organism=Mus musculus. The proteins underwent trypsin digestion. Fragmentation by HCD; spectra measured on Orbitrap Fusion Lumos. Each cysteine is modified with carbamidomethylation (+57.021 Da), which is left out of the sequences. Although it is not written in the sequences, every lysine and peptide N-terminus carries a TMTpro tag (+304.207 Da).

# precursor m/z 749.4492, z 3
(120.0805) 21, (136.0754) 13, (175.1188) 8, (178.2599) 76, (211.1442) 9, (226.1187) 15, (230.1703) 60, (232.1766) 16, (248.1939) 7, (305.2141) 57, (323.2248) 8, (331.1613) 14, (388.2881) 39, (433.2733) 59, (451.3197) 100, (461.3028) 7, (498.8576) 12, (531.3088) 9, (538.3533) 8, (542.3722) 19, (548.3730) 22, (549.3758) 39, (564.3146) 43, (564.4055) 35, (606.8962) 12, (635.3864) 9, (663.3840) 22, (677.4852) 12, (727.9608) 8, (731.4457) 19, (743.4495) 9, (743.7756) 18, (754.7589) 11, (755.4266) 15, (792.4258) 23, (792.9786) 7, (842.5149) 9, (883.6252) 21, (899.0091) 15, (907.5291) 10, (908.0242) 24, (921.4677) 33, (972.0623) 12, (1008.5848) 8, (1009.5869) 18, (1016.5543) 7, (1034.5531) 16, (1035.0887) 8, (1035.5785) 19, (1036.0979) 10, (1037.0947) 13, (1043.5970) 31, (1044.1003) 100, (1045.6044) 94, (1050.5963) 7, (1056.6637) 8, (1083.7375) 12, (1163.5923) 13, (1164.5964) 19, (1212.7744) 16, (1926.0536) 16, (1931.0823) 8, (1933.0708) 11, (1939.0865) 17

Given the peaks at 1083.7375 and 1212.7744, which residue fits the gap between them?
The gap comes to 129.0369. The residue that fits is glutamate (E), residue mass 129.0426.

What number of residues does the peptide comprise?
11 amino acid residues.

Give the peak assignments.
451.3197 = y1, 433.2733 = b1, 305.2141 = tag ion, 564.3146 = b2, 921.4677 = b5, 792.4258 = b4, 663.3840 = b3, 883.6252 = y2, 542.3722 = y4^2, 743.7756 = prec-NH3^3, 1212.7744 = y5, 1034.5531 = b6, 1163.5923 = b7, 1083.7375 = y4, 606.8962 = y5^2, 498.8576 = y3^2, 907.5291 = y10^2, 635.3864 = a3, 743.4495 = prec-H2O^3, 727.9608 = y7^2, 1016.5543 = b6-H2O

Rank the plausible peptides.
QMVEEIESLKK 99%

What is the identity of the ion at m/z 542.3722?
At m/z 542.3722: y4^2, corresponding to the last 4 residues (SLKK), charge 2+.

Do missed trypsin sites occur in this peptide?
The enzyme failed to cut after K10, giving a count of 1.